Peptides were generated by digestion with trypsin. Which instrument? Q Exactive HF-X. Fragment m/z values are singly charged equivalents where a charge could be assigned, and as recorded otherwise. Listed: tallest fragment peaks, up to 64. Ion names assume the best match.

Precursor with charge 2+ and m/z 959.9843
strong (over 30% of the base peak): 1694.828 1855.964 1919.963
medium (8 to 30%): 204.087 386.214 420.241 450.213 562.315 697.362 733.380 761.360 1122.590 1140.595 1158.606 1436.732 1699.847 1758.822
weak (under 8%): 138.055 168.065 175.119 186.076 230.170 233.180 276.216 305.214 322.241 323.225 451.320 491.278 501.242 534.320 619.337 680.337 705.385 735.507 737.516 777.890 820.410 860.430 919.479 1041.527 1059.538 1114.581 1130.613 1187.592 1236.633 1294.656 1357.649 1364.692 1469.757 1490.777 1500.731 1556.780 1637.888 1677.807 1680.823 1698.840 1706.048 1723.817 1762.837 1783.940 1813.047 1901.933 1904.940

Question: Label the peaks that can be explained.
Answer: 175.119 [y1]; 305.214 [intact tag]; 386.214 [y4-64]; 420.241 [b1]; 450.213 [y4]; 491.278 [b2]; 501.242 [y5-64]; 534.320 [a3]; 562.315 [b3]; 619.337 [b4]; 697.362 [y7-64]; 705.385 [a5]; 733.380 [b5]; 761.360 [y7]; 860.430 [y8]; 1041.527 [b8-18]; 1059.538 [b8]; 1122.590 [y11-64]; 1130.613 [a9]; 1140.595 [b9-18]; 1158.606 [b9]; 1236.633 [y12-64]; 1357.649 [y13]; 1364.692 [y14-64]; 1469.757 [b12]

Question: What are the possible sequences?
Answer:
* (+304.21)-DAAGNPQTVPVDGAM(+15.99)R - 99%

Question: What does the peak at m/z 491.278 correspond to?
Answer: m/z 491.278 is assigned as b2, that is, the first 2 residues (DA), charge 1+.

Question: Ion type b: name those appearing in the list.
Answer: b1, b2, b3, b4, b5, b8, b9 and b12.